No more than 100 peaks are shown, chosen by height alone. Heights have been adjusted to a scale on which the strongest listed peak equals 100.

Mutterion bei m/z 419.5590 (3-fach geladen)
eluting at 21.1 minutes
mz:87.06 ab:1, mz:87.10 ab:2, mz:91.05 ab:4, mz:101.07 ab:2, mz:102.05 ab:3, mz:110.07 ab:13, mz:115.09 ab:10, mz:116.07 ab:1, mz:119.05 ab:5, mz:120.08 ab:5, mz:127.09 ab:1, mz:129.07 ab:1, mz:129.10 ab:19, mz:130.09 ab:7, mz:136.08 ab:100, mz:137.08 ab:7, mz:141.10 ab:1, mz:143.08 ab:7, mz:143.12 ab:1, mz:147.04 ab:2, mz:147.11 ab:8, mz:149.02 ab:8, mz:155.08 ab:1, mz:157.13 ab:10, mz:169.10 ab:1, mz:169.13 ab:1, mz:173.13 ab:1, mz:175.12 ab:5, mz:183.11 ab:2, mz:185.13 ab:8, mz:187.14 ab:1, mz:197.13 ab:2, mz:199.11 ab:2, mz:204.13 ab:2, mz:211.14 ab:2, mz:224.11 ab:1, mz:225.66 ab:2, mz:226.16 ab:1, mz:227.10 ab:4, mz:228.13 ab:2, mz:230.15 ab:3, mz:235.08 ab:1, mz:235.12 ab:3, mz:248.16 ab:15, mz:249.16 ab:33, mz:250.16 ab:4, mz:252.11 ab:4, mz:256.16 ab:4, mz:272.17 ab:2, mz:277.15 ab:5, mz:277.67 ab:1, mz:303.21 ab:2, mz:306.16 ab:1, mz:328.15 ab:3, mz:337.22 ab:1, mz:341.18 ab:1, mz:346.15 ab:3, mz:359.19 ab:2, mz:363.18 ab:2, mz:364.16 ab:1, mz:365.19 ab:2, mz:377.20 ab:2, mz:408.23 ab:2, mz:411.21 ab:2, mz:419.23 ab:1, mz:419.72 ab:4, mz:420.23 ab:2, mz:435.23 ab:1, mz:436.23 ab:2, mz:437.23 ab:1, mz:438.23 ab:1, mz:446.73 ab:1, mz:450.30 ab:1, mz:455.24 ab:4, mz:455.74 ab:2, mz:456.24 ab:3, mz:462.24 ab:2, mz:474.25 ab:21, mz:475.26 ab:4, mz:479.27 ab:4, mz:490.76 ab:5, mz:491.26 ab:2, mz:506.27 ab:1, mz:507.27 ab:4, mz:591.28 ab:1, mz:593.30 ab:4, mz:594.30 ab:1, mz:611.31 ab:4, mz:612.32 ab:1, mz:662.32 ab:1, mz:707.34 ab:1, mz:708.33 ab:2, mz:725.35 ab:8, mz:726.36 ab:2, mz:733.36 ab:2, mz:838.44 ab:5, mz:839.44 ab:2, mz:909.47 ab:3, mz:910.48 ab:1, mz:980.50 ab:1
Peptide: YLAALNHPETK
Probability correct: 99%
Modifications: none; Elemental formula: C57H89N15O17; Monoisotopic mass: 1255.6561 Da; Precursor error: -0.7 ppm; Bonds covered: 9 of 10; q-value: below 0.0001; Protein: Porphobilinogen deaminase, chloroplastic (PTTT1_LOCUS54484, A0A8J9TGU4); Neutral mass: 1255.655 Da
Fragment ions:
immonium N	87.06
immonium E	102.05
immonium H	110.07
int AA-CO	115.09
y2-NH3(2+)	116.07
y1-H2O	129.10
y1-NH3	130.09
immonium Y	136.08
immonium Y iso1	137.08
int AA	143.08
y1	147.11
int LA-CO	157.13
int LA	185.13
int PE-CO	199.11
int NH-CO	224.11
int PE	227.10
int LN	228.13
y2-H2O	230.15
int HP	235.12
y2	248.16
a2	249.16
a2 iso1	250.16
int NH	252.11
int LAA	256.16
b2	277.15
y5(2+)	306.16
int PET	328.15
int HPE-H2O	346.15
y3-H2O	359.19
y6(2+)	363.18
int HPE	364.16
int LNH	365.19
y3	377.20
y7-NH3(2+)	411.21
int ALNH	436.23
int ALNH iso1	437.23
y8-NH3(2+)	446.73
y8(2+)	455.24
y8(2+) iso1	455.74
y4-H2O	456.24
int LNHP	462.24
y4	474.25
y4 iso1	475.26
y9(2+)	490.76
y9(2+) iso1	491.26
y5-H2O	593.30
y5-H2O iso1	594.30
y5	611.31
y5 iso1	612.32
y6-H2O	707.34
y6-NH3	708.33
y6	725.35
y6 iso1	726.36
y7	838.44
y7 iso1	839.44
y8	909.47
y8 iso1	910.48
y9	980.50

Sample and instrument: Source organism: Phaeodactylum tricornutum. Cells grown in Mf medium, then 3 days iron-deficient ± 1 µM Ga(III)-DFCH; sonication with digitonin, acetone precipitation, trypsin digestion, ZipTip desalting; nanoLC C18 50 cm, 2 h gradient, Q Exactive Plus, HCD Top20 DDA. The digest was prepared with trypsin. The data come from Q Exactive Plus.